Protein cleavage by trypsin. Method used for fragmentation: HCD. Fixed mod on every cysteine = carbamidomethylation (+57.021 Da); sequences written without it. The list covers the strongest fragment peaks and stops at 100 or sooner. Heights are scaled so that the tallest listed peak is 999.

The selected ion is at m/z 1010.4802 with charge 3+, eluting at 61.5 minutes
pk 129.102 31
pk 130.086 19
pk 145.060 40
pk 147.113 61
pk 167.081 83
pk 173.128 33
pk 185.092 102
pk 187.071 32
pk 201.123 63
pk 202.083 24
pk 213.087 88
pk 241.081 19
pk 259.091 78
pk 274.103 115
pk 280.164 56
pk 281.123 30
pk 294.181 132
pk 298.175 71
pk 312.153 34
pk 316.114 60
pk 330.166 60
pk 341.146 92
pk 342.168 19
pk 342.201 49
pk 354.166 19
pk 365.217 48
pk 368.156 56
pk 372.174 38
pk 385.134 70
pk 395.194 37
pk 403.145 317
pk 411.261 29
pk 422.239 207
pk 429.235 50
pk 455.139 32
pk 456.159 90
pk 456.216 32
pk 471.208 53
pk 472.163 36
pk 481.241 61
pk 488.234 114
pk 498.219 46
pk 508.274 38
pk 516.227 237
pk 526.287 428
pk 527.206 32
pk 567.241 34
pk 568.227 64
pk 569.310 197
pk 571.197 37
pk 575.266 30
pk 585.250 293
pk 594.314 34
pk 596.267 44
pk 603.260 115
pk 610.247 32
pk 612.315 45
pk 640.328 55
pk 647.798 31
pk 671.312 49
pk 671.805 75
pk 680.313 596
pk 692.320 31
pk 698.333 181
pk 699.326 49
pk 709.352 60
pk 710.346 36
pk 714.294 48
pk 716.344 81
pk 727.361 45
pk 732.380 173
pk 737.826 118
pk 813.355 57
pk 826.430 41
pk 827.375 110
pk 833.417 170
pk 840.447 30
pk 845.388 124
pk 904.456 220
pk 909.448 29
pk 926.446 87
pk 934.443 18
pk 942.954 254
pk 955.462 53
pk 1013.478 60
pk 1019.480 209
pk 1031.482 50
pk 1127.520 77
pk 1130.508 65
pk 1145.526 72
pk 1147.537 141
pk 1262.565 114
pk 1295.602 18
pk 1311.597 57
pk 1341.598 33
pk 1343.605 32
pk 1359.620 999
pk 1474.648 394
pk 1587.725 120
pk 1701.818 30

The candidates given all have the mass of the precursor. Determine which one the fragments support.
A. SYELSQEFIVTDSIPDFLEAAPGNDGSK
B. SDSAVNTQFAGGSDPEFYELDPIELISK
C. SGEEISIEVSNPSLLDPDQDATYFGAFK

Selected: C, SGEEISIEVSNPSLLDPDQDATYFGAFK. b and y ions matched to peaks: 1 for A, 2 for B and 25 for C.

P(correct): 99%
Marked peaks: 1359.62 is y12, 680.31 is y12 2+, 526.29 is internal PSLLD, 1474.65 is y13, 403.15 is b4, 585.25 is b6-H2O, 942.95 is y17 2+, 516.23 is b5, 904.46 is y8, 1019.48 is y9, 422.24 is y4, 569.31 is y5, 698.33 is b7-H2O, 833.42 is y7, 1147.54 is y10, 294.18 is y2, 845.39 is b8, 1587.73 is y14, 737.83 is y13 2+, 274.10 is b3, 603.26 is b6, 1262.57 is y11, 488.23 is a5, 827.38 is b8-H2O, 185.09 is internal PS, 341.15 is internal PDQ, 213.09 is internal DP, 926.45 is b9-H2O, 167.08 is internal PS-H2O, 716.34 is b7, 259.09 is internal EE, 1127.52 is b11-H2O, 671.81 is y12-NH3 2+, 1145.53 is b11, 298.18 is internal PSL, 385.13 is b4-H2O, 1130.51 is y10-NH3, 201.12 is internal IS, 147.11 is y1, 316.11 is internal GEE, 1013.48 is b10-H2O, 330.17 is internal EIS, 1311.60 is b13-H2O, 280.16 is internal PSL-H2O, 429.24 is internal SIEV, 1031.48 is b10, 342.20 is internal IEV, 671.31 is y12-H2O 2+, 365.22 is y3, 498.22 is b5-H2O, 145.06 is b2, 372.17 is internal EEI, 312.15 is internal EIS-H2O, 173.13 is internal IS-CO, 1341.60 is y12-H2O, 527.21 is internal PDQDA, 187.07 is internal GE, 129.10 is y1-H2O, 575.27 is a6, 411.26 is internal PSLL, 202.08 is internal SN, 130.09 is y1-NH3, 354.17 is internal EEI-H2O, 241.08 is internal EE-H2O, 934.44 is y17-NH3 2+